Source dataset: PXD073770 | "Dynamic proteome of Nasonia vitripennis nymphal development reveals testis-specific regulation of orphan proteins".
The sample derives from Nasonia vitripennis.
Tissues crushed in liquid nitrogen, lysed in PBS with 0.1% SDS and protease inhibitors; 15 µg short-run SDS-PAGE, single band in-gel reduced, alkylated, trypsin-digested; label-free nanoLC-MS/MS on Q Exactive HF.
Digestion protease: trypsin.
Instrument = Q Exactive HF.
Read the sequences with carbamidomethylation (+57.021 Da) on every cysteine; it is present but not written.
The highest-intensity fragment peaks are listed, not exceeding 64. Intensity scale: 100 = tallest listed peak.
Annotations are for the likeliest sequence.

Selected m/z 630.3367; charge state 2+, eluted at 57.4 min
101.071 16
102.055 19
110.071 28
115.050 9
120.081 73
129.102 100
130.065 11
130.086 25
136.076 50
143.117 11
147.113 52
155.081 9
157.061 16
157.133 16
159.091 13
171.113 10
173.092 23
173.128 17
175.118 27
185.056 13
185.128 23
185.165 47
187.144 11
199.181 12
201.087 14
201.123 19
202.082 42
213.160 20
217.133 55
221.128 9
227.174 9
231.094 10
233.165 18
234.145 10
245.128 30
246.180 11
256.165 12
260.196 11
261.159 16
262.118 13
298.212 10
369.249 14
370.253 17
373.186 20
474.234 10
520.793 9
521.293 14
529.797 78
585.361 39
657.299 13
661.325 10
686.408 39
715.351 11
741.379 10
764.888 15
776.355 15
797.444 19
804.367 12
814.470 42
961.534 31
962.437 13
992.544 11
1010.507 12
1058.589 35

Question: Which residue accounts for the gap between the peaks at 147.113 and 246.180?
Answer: Here the gap is 99.067, a match for valine (V) with its residue mass of 99.068.

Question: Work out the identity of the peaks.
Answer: immonium Q = 101.071, immonium E = 102.055, immonium F = 120.081, y1-H2O = 129.102, y1-NH3 = 130.086, y1 = 147.113, b2-NH3 = 185.056, b2 = 202.082, y2 = 246.180, PFQ internal = 373.186, PFQT internal = 474.234, y9-H2O(2+) = 520.793, y9(2+) = 529.797, y5 = 585.361, b6-H2O = 657.299, y6 = 686.408, y7-NH3 = 797.444, y7 = 814.470, y8 = 961.534, y9 = 1058.589

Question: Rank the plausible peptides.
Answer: SNPFQTPELVK (firm)